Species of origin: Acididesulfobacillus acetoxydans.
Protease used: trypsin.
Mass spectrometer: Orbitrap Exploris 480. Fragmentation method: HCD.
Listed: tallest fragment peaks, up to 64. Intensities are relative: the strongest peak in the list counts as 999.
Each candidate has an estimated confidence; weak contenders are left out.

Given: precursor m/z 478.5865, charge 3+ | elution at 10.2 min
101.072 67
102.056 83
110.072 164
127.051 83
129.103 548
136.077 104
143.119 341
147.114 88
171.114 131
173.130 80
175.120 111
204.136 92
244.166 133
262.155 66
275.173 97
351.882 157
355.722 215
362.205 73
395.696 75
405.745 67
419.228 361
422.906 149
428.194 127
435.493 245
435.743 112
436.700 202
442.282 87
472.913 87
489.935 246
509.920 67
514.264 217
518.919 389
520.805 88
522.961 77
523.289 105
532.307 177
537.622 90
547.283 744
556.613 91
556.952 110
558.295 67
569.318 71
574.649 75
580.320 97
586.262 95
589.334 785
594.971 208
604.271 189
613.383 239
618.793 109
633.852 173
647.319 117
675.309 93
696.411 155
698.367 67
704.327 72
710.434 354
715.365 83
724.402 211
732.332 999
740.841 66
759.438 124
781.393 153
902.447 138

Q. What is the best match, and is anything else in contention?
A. SRGSESAGIGLGSAGK
Estimated probability: 0.99

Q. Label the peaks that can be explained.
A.
102.056,Imm-E
129.103,y1-18
147.114,y1
204.136,y2
275.173,y3
362.205,y4
419.228,y5
472.913,p-17^3
532.307,y6
558.295,y13-18^2
586.262,b6-18
589.334,y7
604.271,b6
647.319,a7
675.309,b7
732.332,b8
759.438,y9
902.447,b10

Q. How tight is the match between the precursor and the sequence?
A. Theoretical m/z 478.5829; mass error +7.4 ppm.

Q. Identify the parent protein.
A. Polysaccharide biosynthesis protein (DEACI_0991, A0A8S0W239), residues 72 to 87.

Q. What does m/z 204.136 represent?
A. mz=204.136; ion=y2; description=the last 2 residues (GK), charge 1+

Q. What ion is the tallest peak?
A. Ion b8 is the peak at m/z 732.332: the first 8 residues (SRGSESAG), charge 1+.